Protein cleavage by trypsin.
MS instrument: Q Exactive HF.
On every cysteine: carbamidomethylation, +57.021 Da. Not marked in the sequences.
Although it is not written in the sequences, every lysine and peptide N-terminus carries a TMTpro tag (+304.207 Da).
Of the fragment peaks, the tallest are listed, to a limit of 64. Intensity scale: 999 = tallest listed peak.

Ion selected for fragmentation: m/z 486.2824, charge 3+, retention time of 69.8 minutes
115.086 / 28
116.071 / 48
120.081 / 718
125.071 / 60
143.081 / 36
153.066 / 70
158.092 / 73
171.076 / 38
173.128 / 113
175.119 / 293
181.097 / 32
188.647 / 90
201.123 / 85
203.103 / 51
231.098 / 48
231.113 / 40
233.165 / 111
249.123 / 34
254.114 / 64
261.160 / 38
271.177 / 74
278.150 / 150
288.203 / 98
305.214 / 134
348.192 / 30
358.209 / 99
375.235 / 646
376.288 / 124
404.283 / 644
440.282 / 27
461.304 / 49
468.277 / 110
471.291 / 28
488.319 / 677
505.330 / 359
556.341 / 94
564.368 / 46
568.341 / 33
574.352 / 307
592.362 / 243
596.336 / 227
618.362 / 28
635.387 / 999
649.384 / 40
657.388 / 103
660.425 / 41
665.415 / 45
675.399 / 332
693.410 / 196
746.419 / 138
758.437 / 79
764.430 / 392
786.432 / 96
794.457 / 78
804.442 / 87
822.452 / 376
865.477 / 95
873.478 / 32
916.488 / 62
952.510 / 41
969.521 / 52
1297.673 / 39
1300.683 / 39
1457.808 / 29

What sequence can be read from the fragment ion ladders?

With a charge of 3+, the precursor at m/z 486.2824 amounts to 1455.825 Da as a neutral molecule.

y series, reading in from the C-terminus, initial value water plus a proton (19.018):
y1 175.119: +156.101 = R
y2 288.203: +113.084 = L/I
y3 375.235: +87.032 = S
y4 488.319: +113.084 = L/I
y5 635.387: +147.068 = F
y6 764.430: +129.043 = E
y7 865.477: +101.047 = T
y8 952.510: +87.033 = S
Step from the last y ion to MH+: 504.32 = a gap, perhaps L/I + S, or T + V, after taking off the terminal +304.21

Stepping through the b ions from the N-terminus, beginning from a proton (1.007):
b1 404.283: +403.276 = V with the terminal +304.21
b2 505.330: +101.047 = T
b3 592.362: +87.032 = S
b4 693.410: +101.048 = T
b5 822.452: +129.042 = E
b6 969.521: +147.069 = F

The peptide assignment is VTSTEFISLR, for which the calculated mass is 1455.826 Da. The ladders do not distinguish L from I.

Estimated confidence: confident
Peak annotations: 175.119 is y1, 288.203 is y2, 375.235 is y3, 488.319 is y4, 635.387 is y5, 764.430 is y6, 865.477 is y7, 952.510 is y8, 404.283 is b1, 505.330 is b2, 592.362 is b3, 693.410 is b4, 822.452 is b5, 969.521 is b6, 158.092 is y1-NH3, 271.177 is y2-NH3, 358.209 is y3-NH3, 471.291 is y4-NH3, 618.362 is y5-NH3, 746.419 is y6-H2O, 574.352 is b3-H2O, 675.399 is b4-H2O, 804.442 is b5-H2O, 376.288 is a1, 564.368 is a3, 665.415 is a4, 794.457 is a5, 173.128 is int. IS-CO, 201.123 is int. IS, 203.103 is int. TE-CO, 231.098 is int. TE, 233.165 is int. FI-CO, 261.160 is int. FI, 348.192 is int. FIS, 120.081 is immonium F, 305.214 is intact tag